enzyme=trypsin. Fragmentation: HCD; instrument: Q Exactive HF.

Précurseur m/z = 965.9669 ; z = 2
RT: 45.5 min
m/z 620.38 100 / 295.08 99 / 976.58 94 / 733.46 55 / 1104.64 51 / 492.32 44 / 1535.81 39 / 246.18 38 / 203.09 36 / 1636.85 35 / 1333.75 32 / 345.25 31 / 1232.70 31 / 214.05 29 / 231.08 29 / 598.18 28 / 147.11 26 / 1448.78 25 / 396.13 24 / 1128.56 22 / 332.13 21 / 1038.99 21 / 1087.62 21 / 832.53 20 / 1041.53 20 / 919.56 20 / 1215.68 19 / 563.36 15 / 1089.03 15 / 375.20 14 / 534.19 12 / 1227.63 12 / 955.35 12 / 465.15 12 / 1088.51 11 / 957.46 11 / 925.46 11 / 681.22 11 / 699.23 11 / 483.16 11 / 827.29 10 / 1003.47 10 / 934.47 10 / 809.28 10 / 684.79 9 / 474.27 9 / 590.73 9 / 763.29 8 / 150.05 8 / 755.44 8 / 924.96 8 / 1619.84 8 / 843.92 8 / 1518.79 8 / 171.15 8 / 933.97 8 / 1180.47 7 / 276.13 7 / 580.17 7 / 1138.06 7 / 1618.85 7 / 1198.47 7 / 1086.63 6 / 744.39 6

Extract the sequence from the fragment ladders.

Precursor m/z 965.9669, charge 2+, neutral mass 1929.919 Da.

From the C-terminus, the y series, with water plus one proton (19.018) as its origin:
y1 147.11: +128.09 = K
y2 246.18: +99.07 = V
y3 345.25: +99.07 = V
y4 492.32: +147.07 = F
y5 563.36: +71.04 = A
y6 620.38: +57.02 = G
y7 733.46: +113.08 = L/I
y8 832.53: +99.07 = V
y9 919.56: +87.03 = S
y10 976.58: +57.02 = G
y11 1104.64: +128.06 = Q
y12 1232.70: +128.06 = Q
y13 1333.75: +101.05 = T
y14 1448.78: +115.03 = D
y15 1535.81: +87.03 = S
y16 1636.85: +101.04 = T
The whole peptide (MH+) lies 294.08 above the last y ion, matching perhaps M(+15.99) + M(+15.99)

b fragments, read from the N-terminus, starting with one proton (1.007):
b2 295.08: +294.07 = perhaps M(+15.99) + M(+15.99)
b3 396.13: +101.05 = T
b4 483.16: +87.03 = S
b5 598.18: +115.02 = D
b6 699.23: +101.05 = T
b7 827.29: +128.06 = Q
b8 955.35: +128.06 = Q
b? 1198.47: +243.12 = a gap that could be D + K, or G + W, or R + S

From these steps alone: [294.07 Da]TSDTQQGSVLGAFVVK. L stands for leucine or isoleucine, which have the same mass.

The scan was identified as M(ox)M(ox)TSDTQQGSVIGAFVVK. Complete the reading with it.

294.07 = M(ox)M(ox) (calculated 294.071)
Peptide mass: 1929.918 Da (calculated).

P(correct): 99%
Peak labels: y1 147.11; b2-CH4SO 231.08; y2 246.18; internal GAF 276.13; b2 295.08; b3-CH4SO 332.13; y3 345.25; internal GAFV 375.20; b3 396.13; b4-H2O 465.15; b4 483.16; y4 492.32; b5-CH4SO 534.19; y5 563.36; b5-H2O 580.17; b5 598.18; y6 620.38; b6-H2O 681.22; b6 699.23; y7 733.46; b7-CH4SO 763.29; b7-H2O 809.28; b7 827.29; y8 832.53; y9 919.56; parent-CH4SO++ 933.97; parent-CH4SO++ isotope 934.47; b8 955.35; parent-NH3++ 957.46; y10 976.58; y11-H2O 1086.63; y11-NH3 1087.62; y11 1104.64; b11-H2O 1180.47; b11 1198.47; y12-NH3 1215.68; y12 1232.70; y13 1333.75; y14 1448.78; y15-NH3 1518.79; y15 1535.81; y16-H2O 1618.85; y16-H2O isotope 1619.84; y16 1636.85